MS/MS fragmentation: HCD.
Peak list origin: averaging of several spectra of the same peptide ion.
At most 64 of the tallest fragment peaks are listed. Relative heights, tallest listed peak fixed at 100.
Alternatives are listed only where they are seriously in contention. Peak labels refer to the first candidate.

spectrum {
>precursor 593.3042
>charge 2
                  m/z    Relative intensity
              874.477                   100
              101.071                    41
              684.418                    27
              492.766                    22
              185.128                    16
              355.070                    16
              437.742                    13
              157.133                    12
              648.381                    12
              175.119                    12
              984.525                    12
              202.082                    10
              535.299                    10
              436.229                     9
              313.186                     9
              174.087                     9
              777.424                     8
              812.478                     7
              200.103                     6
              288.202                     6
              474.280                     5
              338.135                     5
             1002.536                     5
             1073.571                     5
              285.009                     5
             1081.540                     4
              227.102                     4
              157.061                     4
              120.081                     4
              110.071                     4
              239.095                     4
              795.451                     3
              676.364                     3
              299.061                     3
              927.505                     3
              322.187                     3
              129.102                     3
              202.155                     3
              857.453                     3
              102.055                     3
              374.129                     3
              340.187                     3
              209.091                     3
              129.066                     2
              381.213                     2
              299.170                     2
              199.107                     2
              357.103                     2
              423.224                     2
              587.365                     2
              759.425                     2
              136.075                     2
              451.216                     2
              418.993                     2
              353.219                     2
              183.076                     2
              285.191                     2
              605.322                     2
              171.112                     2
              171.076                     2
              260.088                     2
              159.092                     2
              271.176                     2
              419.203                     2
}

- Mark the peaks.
  175.12 y1
288.20 y2
474.28 y3
587.37 y4
684.42 y5
812.48 y6
927.51 y7
984.53 y8
492.77 y8^2
202.08 b2
374.13 b4
271.18 y2-17
795.45 y6-17
357.10 b4-17
174.09 a2
260.09 internal SGD
101.07 imm. Q
159.09 imm. W

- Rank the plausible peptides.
  NSGDQPLWLR - 99%

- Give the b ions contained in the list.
  b2 and b4.